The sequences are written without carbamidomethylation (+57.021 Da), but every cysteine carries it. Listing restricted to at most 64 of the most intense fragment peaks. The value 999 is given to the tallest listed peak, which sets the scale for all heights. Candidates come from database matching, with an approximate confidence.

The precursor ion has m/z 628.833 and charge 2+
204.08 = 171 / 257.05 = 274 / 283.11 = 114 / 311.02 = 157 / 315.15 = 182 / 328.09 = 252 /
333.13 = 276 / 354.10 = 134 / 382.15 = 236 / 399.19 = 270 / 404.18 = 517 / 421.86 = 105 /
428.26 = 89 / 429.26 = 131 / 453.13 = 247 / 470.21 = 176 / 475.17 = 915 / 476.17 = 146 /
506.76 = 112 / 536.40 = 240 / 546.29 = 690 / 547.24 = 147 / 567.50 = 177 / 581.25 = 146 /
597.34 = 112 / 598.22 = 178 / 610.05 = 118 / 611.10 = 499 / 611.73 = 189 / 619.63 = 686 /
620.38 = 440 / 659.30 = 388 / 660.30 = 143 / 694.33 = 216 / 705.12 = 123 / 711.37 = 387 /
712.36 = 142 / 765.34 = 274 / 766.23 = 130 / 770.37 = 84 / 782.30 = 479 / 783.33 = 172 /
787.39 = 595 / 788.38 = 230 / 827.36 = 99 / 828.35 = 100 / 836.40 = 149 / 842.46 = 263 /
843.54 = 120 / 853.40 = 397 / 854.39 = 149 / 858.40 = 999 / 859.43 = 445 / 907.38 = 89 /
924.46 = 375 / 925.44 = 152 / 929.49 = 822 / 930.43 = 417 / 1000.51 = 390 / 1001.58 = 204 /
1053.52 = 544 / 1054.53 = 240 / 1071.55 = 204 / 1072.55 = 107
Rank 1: ANAAAAQLAAAEGK - high
Modifications: none; Chemical formula: C52H89N17O19; Share of listed intensity explained: 82%; Bond coverage: 11 of 13; From protein: Uncharacterized protein (CHLRE_06g255100v5, A0A2K3DMB8); Measured neutral mass: 1255.651 Da; Residues the ladder does not order: A1-N2, G13-K14
Peak assignments: [(204.08, "y2"), (257.05, "b3"), (311.02, "b4-NH3"), (315.15, "y3-H2O"), (328.09, "b4"), (333.13, "y3"), (382.15, "b5-NH3"), (399.19, "b5"), (404.18, "y4"), (453.13, "b6-NH3"), (470.21, "b6"), (475.17, "y5"), (476.17, "y5 M+1"), (536.40, "y12^2+"), (546.29, "y6"), (547.24, "y6 M+1"), (581.25, "b7-NH3"), (598.22, "b7"), (619.63, "p-H2O^2+"), (659.30, "y7"), (660.30, "y7 M+1"), (694.33, "b8-NH3"), (711.37, "b8"), (712.36, "b8 M+1"), (765.34, "b9-NH3"), (766.23, "b9-NH3 M+1"), (770.37, "y8-NH3"), (782.30, "b9"), (783.33, "b9 M+1"), (787.39, "y8"), (788.38, "y8 M+1"), (836.40, "b10-NH3"), (853.40, "b10"), (854.39, "b10 M+1"), (858.40, "y9"), (859.43, "y9 M+1"), (907.38, "b11-NH3"), (924.46, "b11"), (925.44, "b11 M+1"), (929.49, "y10"), (930.43, "y10 M+1"), (1000.51, "y11"), (1001.58, "y11 M+1"), (1053.52, "b12"), (1071.55, "y12"), (1072.55, "y12 M+1")]

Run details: The sample comes from Chlamydomonas reinhardtii. Native lysis (liquid N2 grinding, freeze-thaw, NP40 buffer, sonication) or CelLytic PN nuclear extraction; SEC (BioSep-SEC-s4000) or mixed-bed ion exchange (PolyWAX-PolyWAX-PolyCAT); trypsin digestion (SP3 or in solution); C18 desalting; 75 min topspeed CID LC-MS/MS on Orbitrap Fusion or Fusion Lumos. Sample details: run type: fraction series; strain: UTEX 2337 (cell wall-less); material: whole cells; extract: nuclear extract (CelLytic PN kit); method: size exclusion fractionation (BioSep-SEC-s4000), Orbitrap Fusion; fraction: 14. Proteins were proteolysed with trypsin. Fragment m/z values are accurate only to about 0.5.